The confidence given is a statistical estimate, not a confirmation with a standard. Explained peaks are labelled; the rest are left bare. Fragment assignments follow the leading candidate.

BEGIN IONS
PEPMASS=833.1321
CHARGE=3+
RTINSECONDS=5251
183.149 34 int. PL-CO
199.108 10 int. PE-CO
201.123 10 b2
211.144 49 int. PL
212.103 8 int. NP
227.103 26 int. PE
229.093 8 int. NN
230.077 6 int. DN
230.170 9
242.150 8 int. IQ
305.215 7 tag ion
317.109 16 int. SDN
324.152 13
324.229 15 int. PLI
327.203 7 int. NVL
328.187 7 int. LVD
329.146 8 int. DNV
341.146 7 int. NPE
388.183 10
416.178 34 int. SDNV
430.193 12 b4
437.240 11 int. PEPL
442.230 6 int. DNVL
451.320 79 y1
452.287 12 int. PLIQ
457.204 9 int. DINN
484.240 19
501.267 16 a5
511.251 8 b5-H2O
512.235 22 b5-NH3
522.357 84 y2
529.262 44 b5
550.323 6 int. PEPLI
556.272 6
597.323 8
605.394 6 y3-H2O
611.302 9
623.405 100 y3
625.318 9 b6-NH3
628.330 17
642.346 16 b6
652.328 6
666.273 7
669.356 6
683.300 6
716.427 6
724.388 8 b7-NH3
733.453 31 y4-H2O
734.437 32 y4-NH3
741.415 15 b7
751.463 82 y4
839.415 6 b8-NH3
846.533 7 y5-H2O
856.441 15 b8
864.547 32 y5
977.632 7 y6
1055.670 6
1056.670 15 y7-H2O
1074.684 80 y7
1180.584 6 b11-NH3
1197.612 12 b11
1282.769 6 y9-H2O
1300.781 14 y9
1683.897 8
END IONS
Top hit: ISDNVLVDINNPEPLIQTAK(tmtpro)
Probability correct: 99%
Competing matches: none
Modifications: a TMTpro tag on K20
Chemical formula: C104[13C]7H186N26[15N]2O36
Theoretical neutral mass: 2496.3760 Da
Matched intensity: 89%
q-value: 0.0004
Measured neutral mass: 2496.374 Da
Residues whose order the peaks leave open: I1-S2, D3-N4, I9-N11, P12-E13

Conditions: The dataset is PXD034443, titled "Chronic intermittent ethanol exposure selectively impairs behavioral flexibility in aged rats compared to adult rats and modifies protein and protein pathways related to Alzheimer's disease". The sample analysed here came from Rattus norvegicus. Recorded for this sample: material: hippocampus; time: young adult (8 weeks old at start); tmt mix: ethanol gavage and water gavage rats; fraction: 19. The proteins underwent trypsin digestion. The instrument was Q Exactive HF.